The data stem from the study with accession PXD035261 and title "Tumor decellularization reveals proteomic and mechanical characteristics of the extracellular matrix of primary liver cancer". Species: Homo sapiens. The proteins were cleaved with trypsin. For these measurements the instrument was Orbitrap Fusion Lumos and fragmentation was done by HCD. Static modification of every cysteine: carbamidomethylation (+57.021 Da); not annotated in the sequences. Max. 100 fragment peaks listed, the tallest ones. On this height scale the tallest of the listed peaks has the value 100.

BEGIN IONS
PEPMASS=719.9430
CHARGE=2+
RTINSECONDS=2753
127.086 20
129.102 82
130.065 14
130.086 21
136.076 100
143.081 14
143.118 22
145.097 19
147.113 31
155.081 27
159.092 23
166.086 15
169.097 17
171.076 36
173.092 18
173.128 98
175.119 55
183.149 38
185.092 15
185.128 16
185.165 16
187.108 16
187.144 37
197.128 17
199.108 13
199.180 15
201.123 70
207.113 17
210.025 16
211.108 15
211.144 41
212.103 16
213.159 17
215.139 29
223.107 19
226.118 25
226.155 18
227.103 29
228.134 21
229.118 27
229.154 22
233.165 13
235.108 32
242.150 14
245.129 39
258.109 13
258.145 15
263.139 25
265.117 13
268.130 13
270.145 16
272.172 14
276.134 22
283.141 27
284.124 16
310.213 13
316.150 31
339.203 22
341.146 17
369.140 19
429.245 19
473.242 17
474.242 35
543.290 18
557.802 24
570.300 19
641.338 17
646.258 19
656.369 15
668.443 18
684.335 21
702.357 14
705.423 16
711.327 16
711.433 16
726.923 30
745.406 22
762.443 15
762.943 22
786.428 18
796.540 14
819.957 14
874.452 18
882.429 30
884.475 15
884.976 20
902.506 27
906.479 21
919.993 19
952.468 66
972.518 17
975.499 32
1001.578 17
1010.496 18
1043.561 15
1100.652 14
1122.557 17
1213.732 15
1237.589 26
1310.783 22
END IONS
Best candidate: KPLVVFVLGGPGAGK
Match probability: 90%
Competing matches: none
Calculated monoisotopic mass: 1437.8708 Da | Bond coverage: 9 of 14 | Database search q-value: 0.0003 | Source protein: UMP-CMP kinase (CMPK1, P30085) | Protein positions: 2-16 | Precursor neutral mass: 1437.871 Da | Order not fixed by the main ion series: F6-V7, P11-G14
Fragment ions:
* 129.102 = y1-H2O
* 147.113 = y1
* 902.506 = y10
* 1310.783 = y14
* 130.086 = y1-NH3
* 429.245 = y5
* 543.290 = y7
* 226.155 = b2
* 1001.578 = y11
* 187.108 = y2-NH3
* 711.433 = prec-NH3 2+
* 258.145 = y3-NH3
* 656.369 = y8
* 1213.732 = y13
* 1100.652 = y12